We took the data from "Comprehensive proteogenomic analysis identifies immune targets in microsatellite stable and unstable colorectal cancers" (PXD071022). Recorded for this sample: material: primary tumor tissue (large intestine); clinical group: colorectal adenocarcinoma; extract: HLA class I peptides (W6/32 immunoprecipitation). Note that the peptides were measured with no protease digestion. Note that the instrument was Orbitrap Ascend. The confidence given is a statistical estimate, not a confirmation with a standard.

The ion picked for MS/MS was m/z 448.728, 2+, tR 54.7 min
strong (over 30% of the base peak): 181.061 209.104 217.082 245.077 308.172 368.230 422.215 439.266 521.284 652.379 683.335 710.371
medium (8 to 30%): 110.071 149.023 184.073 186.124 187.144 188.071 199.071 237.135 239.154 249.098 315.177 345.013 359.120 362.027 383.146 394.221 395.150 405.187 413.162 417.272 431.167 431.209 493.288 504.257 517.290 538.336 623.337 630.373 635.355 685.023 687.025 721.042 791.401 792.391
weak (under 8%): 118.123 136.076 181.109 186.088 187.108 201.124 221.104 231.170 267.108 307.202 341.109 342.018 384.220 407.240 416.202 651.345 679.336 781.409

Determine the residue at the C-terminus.
Leucine or isoleucine [L/I].

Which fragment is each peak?
* 231.170 = y2 +VL
* 368.230 = y3 +H
* 439.266 = y4 +A
* 538.336 = y5 +V
* 652.379 = y6 +N
* 245.077 = b2 +DE
* 359.120 = b3 +N
* 635.355 = y6-NH3
* 341.109 = b3-H2O
* 217.082 = a2
* 308.172 = int VAH
* 407.240 = int VAHV
* 422.215 = int NVAH
* 110.071 = Imm-H

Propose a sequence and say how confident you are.
DENVAHVL (confidence 90%) or DENAVHVL (confidence 10%)
Another sequence also explains some of the peaks.

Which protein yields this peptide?
Integrin alpha-4 (ITGA4, P13612), residues 956 to 963.

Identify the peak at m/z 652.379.
The ion at m/z 652.379 is y6, corresponding to the last 6 residues (NVAHVL), charge 1+.

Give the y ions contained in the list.
y2, y3, y4, y5 and y6.

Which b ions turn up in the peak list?
b2 and b3.